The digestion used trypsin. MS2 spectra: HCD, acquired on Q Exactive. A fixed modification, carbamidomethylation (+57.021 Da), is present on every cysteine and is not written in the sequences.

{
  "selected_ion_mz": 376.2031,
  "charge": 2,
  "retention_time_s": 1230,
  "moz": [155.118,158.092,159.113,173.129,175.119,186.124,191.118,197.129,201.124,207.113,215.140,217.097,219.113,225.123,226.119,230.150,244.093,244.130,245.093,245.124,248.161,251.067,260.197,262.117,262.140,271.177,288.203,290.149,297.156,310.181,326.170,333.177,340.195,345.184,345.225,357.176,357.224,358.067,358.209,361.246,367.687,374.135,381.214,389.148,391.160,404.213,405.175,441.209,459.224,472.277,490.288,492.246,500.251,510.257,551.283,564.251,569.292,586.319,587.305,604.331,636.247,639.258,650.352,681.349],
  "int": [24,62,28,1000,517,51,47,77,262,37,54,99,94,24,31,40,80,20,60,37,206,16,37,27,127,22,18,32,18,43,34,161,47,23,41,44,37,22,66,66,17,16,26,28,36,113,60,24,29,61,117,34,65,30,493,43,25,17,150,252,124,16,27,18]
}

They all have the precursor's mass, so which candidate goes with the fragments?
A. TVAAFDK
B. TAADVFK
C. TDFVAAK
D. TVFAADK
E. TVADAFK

Candidate D. The matched b and y ions number 4 for A, 2 for B, 1 for C, 6 for D and 3 for E.

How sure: 99%
Identified fragments:
173.129,a2+
201.124,b2+
244.130,y2-H2O+
262.140,y2+
290.149,internal FAA
333.177,y3+
367.687,precursor-NH3++
404.213,y4+
405.175,internal FAAD
551.283,y5+
650.352,y6+